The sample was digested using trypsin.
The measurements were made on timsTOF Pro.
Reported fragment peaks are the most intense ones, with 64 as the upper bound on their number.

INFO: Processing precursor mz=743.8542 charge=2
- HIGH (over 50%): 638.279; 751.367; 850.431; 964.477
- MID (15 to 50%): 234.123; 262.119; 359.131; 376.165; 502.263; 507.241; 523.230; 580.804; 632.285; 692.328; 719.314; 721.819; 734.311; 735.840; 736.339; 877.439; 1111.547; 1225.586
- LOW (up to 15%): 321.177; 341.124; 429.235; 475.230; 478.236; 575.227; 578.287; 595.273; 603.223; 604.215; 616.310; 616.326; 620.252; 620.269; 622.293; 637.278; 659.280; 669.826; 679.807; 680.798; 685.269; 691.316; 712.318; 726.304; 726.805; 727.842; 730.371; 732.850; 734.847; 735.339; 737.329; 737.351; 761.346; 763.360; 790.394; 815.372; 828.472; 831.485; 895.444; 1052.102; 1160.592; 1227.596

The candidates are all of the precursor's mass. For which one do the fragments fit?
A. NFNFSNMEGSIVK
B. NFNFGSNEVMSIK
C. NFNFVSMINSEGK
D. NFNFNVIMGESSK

Answer D: NFNFNVIMGESSK. Tally of matched b and y ions: 7 for A, 6 for B, 7 for C and 13 for D.

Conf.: 99%
Fragment annotation:
mz,ion
751.367,y7
638.279,y6
964.477,y9
850.431,y8
507.241,y5
736.339,b6
376.165,b3
1225.586,y11
1111.547,y10
262.119,b2
359.131,b3-NH3
523.230,b4
719.314,b6-NH3
234.123,a2
734.847,precursor-H2O++
637.278,b5
620.252,b5-NH3
321.177,y3
735.339,precursor-NH3++
620.269,y6-H2O
475.230,internal-NFNV